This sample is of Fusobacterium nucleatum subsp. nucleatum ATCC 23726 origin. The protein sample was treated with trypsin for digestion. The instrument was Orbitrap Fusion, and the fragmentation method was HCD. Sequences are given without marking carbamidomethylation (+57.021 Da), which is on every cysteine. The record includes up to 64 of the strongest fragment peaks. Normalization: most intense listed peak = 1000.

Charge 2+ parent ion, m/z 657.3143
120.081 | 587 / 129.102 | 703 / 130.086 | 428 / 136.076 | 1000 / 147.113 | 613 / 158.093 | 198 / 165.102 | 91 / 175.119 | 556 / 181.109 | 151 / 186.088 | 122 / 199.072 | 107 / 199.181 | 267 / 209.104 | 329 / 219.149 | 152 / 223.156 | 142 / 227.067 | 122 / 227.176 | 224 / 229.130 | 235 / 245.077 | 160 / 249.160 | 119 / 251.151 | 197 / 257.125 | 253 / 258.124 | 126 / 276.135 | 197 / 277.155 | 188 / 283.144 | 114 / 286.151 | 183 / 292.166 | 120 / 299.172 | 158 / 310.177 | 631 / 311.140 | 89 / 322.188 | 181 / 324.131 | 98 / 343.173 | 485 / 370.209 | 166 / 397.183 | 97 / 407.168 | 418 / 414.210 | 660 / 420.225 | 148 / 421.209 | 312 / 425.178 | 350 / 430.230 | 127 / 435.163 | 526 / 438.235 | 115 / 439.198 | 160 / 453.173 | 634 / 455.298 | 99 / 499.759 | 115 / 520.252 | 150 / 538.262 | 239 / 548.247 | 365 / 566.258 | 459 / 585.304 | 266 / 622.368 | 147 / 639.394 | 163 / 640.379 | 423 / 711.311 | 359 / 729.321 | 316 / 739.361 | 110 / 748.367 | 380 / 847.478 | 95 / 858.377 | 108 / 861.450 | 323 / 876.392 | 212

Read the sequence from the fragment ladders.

The precursor sits at m/z 657.3143 with charge 2+, so the neutral mass is 1312.614 Da.

Start at 19.018 (water plus a proton) and follow the y series from the C-terminus:
y1 147.113: +128.095 = K
y2 310.177: +163.064 = Y
y3 438.235: +128.058 = Q
y4 585.304: +147.069 = F
y5 748.367: +163.063 = Y
y6 861.450: +113.083 = L/I
Gap between the last y ion and the whole peptide (MH+): 452.17 = a stretch of undetermined residues

b ions in order from the N-terminus, measured from a proton (1.007):
b2 245.077: +244.070 = a gap, perhaps D + E, or M(+15.99) + P
b4 453.173: +208.096 = a gap, perhaps A + H
b5 566.258: +113.085 = L/I
b6 729.321: +163.063 = Y
b7 876.392: +147.071 = F
From: last b ion; to: whole peptide (MH+ - H2O); difference: 419.22 = a stretch of undetermined residues

That gives [244.070][208.096]LYFQYK; these steps do not settle the rest. I and L are not distinguished.

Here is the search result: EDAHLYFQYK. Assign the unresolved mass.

Gap 244.070 -> ED (244.070)
Gap 208.096 -> AH (208.096)
Calculated mass 1312.609 Da; observed 1312.614 Da.

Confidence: very strong
Ions assigned:
* 147.113 = y1
* 310.177 = y2
* 438.235 = y3
* 585.304 = y4
* 748.367 = y5
* 861.450 = y6
* 499.759 = y7 2+
* 245.077 = b2
* 453.173 = b4
* 566.258 = b5
* 729.321 = b6
* 876.392 = b7
* 129.102 = y1-H2O
* 130.086 = y1-NH3
* 292.166 = y2-H2O
* 420.225 = y3-H2O
* 421.209 = y3-NH3
* 227.067 = b2-H2O
* 435.163 = b4-H2O
* 548.247 = b5-H2O
* 711.311 = b6-H2O
* 858.377 = b7-H2O
* 425.178 = a4
* 538.262 = a5
* 181.109 = int AH-CO
* 209.104 = int AH
* 223.156 = int HL-CO
* 249.160 = int LY-CO
* 251.151 = int HL
* 276.135 = int FQ
* 277.155 = int LY
* 283.144 = int YF-CO
* 311.140 = int YF
* 322.188 = int AHL
* 324.131 = int DAH
* 439.198 = int YFQ
* 120.081 = F immonium
* 136.076 = Y immonium